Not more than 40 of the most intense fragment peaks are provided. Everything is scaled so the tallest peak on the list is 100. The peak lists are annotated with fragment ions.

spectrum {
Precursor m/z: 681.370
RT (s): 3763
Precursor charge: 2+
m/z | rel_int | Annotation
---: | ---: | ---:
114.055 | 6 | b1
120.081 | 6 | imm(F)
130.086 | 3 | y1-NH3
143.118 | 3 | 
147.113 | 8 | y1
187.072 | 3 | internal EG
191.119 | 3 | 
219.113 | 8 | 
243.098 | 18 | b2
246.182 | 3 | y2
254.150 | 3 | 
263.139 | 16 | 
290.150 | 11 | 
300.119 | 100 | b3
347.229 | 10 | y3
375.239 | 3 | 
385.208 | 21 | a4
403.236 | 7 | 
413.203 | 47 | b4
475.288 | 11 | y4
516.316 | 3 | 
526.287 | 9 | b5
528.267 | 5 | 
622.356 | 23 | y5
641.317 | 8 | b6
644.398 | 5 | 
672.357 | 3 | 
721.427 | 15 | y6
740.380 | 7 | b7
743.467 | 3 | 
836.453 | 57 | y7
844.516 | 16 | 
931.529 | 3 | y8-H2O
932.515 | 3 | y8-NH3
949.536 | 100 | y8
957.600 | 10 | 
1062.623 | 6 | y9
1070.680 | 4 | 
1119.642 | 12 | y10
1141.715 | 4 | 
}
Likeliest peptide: (ac)-AEGILDVFQTVK
Match probability: 0.99
Other contenders: none close
PTMs: acetylation on the N-terminus
Matched intensity: 82%
Backbone bonds with an ion: 11 of 11
Taxon: Homo sapiens
Observed mass: 1360.725 Da
Residues the ladder does not order: none

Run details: This one is from Homo sapiens. The proteins underwent trypsin digestion. Fragmented using HCD.